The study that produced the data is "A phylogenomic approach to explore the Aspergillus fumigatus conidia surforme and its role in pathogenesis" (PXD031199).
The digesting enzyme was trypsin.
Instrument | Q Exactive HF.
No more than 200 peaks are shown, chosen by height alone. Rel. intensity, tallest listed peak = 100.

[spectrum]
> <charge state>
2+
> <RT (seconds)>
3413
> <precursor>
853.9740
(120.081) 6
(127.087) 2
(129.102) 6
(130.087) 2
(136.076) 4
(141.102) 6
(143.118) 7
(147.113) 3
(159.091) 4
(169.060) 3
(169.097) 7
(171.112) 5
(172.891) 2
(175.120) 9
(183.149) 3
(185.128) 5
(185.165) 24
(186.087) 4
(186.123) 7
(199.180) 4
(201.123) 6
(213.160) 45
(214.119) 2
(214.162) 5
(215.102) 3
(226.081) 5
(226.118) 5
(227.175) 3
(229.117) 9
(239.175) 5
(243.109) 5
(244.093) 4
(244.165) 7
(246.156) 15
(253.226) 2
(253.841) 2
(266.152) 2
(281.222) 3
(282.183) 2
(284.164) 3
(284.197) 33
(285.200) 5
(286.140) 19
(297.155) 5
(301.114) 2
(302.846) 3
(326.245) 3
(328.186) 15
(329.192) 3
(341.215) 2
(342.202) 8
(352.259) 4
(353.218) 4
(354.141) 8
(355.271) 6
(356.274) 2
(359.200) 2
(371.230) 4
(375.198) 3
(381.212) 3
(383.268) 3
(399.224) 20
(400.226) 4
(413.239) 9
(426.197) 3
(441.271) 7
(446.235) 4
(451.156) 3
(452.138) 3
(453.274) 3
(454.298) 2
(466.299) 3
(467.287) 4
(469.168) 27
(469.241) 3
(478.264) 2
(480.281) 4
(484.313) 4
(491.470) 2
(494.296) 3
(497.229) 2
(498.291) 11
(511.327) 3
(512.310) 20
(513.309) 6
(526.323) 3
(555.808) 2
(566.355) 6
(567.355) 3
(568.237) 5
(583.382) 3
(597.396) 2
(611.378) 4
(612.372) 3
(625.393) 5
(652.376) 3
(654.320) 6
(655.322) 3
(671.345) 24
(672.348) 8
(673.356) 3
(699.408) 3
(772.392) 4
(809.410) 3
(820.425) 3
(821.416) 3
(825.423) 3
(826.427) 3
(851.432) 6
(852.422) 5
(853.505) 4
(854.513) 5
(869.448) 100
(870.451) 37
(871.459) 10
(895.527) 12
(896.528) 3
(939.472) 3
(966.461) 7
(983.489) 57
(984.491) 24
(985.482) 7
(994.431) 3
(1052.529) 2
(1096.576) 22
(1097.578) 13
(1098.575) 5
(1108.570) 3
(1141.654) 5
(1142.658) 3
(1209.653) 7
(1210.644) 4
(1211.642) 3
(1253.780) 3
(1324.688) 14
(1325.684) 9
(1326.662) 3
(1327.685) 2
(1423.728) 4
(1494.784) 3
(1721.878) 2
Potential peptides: {"VLAVDLLNPTPQAEAR": "very high, 99%"}
Modified residues: none
Monoisotopic mass: 1705.9363 Da
Precursor mass error: -1.7 ppm
Intensity explained: 65%
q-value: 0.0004
Neutral mass: 1705.933 Da
Residues whose order the peaks leave open: V1-L2, P11-Q12
Annotated peaks: 143.118 [int AV-28] | 171.112 [int AV] | 175.120 [y1] | 185.128 [int LA] | 185.165 [a2] | 199.180 [int LL-28] | 201.123 [int DL-28] | 213.160 [b2] | 214.162 [b2 iso1] | 215.102 [int VD] | 226.118 [int PQ] | 227.175 [int LL] | 229.117 [int DL] | 246.156 [y2] | 284.197 [b3] | 285.200 [b3 iso1] | 286.140 [int AVD] | 297.155 [int PQA] | 328.186 [int VDL] | 329.192 [int VDL iso1] | 341.215 [int LLN] | 342.202 [int DLL] | 355.271 [a4] | 356.274 [a4 iso1] | 375.198 [y3] | 383.268 [b4] | 399.224 [int LAVD] | 400.226 [int LAVD iso1] | 426.197 [int PQAE] | 441.271 [int VDLL] | 446.235 [y4] | 480.281 [b5-18] | 498.291 [b5] | 583.382 [a6] | 611.378 [b6] | 654.320 [y6-17] | 655.322 [y6-17 iso1] | 671.345 [y6] | 672.348 [y6 iso1] | 673.356 [y6 iso2] | 772.392 [y7] | 851.432 [y8-18] | 869.448 [y8] | 870.451 [y8 iso1] | 871.459 [y8 iso2] | 966.461 [y9-17] | 983.489 [y9] | 984.491 [y9 iso1] | 1096.576 [y10] | 1097.578 [y10 iso1] | 1098.575 [y10 iso2] | 1209.653 [y11] | 1324.688 [y12] | 1325.684 [y12 iso1] | 1494.784 [y14]